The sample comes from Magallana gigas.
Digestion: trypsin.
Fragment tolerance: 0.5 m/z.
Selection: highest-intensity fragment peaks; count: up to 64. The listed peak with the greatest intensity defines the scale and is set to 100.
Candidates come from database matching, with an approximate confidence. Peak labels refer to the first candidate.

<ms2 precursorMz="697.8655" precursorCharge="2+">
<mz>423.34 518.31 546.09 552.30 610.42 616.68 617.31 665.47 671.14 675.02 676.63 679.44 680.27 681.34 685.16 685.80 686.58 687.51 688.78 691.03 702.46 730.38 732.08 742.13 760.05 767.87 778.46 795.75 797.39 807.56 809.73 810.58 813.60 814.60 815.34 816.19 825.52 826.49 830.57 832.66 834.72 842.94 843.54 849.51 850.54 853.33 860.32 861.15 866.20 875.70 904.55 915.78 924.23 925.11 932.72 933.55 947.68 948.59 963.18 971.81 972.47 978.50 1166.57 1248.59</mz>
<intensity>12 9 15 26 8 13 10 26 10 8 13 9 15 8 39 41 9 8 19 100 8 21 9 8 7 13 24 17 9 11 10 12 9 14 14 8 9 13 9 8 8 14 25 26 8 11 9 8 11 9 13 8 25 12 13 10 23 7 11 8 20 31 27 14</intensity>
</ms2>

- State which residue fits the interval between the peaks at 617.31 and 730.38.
  The two peaks differ by 113.07; this matches leucine or isoleucine (L/I), residue mass 113.08.

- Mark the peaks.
  978.50 is y8, 1166.57 is y10, 849.51 is y7, 552.30 is y4, 665.47 is y5, 843.54 is b8, 778.46 is y6, 730.38 is b7, 972.47 is b9, 688.78 is precursor-H2O++, 1248.59 is b11, 423.34 is y3, 617.31 is b6, 518.31 is a5, 850.54 is y7 M+1, 702.46 is a7

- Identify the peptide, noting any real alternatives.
  DLGMEALLEYLK, 99%

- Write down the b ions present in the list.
  b6, b7, b8, b9 and b11.

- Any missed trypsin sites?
  No missed sites.